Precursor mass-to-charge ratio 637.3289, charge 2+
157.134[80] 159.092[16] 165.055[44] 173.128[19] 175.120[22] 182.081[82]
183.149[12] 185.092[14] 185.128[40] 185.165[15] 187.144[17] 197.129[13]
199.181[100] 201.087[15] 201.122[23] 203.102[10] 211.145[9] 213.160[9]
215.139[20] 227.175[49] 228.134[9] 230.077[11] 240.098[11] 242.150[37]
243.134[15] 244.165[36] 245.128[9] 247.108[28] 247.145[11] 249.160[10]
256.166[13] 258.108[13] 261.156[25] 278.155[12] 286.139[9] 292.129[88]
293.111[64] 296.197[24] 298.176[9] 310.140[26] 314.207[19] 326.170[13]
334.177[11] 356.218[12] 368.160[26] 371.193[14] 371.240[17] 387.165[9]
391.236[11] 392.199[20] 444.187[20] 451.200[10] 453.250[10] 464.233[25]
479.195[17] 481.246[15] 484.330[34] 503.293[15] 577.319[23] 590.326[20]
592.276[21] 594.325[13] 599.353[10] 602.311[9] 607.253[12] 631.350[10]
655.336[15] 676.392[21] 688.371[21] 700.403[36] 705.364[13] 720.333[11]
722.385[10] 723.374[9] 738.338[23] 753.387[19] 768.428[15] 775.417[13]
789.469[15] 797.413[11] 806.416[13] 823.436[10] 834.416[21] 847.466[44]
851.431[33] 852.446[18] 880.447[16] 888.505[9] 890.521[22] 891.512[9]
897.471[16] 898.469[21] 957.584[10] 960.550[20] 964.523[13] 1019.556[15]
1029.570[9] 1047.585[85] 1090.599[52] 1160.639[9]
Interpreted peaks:
182.081  y1 +Y
310.140  y2 +Q
227.175  b2 +LI
356.218  b3 +E
631.350  b5 +QF
688.371  b6 +G
851.431  b7 +Y
964.523  b8 +I
292.129  y2-H2O
293.111  y2-NH3
199.181  a2
823.436  a7
Interpretation: LIEQFGYIQY
Probability: 99%
Modified residues: none
Molecular formula: C62H88N12O17
Monoisotopic mass: 1272.6390 Da
Error: +3.3 ppm
Backbone bonds with an ion: 7 of 9
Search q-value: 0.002
From protein: tRNA (guanine(26)-N(2)/guanine(27)-N(2))-dimethyltransferase (trm1, O67010)
Observed mass: 1272.643 Da

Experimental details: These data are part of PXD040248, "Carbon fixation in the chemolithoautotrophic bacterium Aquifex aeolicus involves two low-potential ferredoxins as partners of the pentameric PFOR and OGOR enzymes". The biological material was derived from Aquifex aeolicus. Recorded for this sample: strain: VF5; material: cells; medium: SME mineral medium with thiosulfate under H2/CO2; time: late exponential phase; extract: total protein extract (5% SDS), S-Trap digestion. For digestion, trypsin was used. The peptide ions were fragmented by HCD; the mass spectrometer was Q Exactive.